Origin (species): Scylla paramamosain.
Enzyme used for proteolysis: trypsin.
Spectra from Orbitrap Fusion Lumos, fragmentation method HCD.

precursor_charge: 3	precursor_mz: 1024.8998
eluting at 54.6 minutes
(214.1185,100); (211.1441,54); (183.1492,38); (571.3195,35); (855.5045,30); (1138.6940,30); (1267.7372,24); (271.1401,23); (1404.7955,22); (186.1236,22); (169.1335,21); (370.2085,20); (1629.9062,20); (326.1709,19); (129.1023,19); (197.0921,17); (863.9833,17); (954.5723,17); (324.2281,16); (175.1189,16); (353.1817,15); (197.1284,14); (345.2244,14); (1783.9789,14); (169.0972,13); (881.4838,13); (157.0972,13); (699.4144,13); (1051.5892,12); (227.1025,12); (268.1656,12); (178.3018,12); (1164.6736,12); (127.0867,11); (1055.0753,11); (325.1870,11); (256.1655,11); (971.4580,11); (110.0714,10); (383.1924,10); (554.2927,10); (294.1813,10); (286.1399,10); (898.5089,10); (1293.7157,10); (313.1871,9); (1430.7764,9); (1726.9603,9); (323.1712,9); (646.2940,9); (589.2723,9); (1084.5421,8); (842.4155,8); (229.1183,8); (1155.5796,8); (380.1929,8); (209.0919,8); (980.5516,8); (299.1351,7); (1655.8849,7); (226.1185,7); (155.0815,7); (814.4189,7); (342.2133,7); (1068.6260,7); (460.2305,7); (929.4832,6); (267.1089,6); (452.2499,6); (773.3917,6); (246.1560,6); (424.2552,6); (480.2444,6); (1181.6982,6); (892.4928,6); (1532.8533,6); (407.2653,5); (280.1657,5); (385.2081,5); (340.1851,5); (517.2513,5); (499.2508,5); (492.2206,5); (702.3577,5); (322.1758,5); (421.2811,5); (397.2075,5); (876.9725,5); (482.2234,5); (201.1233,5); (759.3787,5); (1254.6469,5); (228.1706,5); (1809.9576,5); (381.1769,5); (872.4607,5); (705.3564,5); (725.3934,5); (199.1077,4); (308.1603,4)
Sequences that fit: none found
Precursor neutral mass: 3071.678 Da